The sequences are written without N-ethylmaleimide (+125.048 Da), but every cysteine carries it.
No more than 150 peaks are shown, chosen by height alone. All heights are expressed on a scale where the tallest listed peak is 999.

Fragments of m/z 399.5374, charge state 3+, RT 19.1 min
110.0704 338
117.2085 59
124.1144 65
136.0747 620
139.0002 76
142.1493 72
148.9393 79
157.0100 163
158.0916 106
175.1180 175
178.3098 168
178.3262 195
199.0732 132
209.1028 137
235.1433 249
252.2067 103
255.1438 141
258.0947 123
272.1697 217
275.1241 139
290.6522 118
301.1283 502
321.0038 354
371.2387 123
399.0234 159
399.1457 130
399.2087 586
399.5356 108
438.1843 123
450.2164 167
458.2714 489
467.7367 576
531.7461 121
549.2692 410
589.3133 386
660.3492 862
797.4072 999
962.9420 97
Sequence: VYHHAMSVPR
Est. probability: 0.99
Modifications: none; Elemental formula: C53H81N17O13S; Calculated monoisotopic mass: 1195.5920 Da; Error: -1.4 ppm; Bonds covered: 9 of 9; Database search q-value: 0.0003; From protein: Transferase (FGENESH: predicted gene_18.52, A0A0K3CSN3); Residues: 392-401; Protein's organism: Rhodotorula toruloides; Observed mass: 1195.590 Da; Order taken from the database: none
Matched peaks:
| m/z | ion |
|---|---|
| 797.4072 | y7 |
| 660.3492 | y6 |
| 136.0747 | immonium Y |
| 467.7367 | y8(2+) |
| 301.1283 | int YH |
| 458.2714 | y4 |
| 549.2692 | y9(2+) |
| 589.3133 | y5 |
| 110.0704 | immonium H |
| 235.1433 | a2 |
| 272.1697 | y2 |
| 175.1180 | y1 |
| 255.1438 | y2-NH3 |
| 275.1241 | int HH |
| 209.1028 | int HA |
| 371.2387 | y3 |
| 438.1843 | int YHH |
| 399.5356 | precursor(3+) |
| 158.0916 | y1-NH3 |

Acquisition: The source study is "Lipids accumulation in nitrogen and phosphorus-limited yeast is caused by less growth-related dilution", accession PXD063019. Species listed for the study: Yarrowia lipolytica and Rhodotorula toruloides. Experimental condition: strain: IFO0880; material: cells; method: label-free data-dependent acquisition, Orbitrap Fusion Lumos. Enzymatic digestion was performed using trypsin. These are HCD spectra.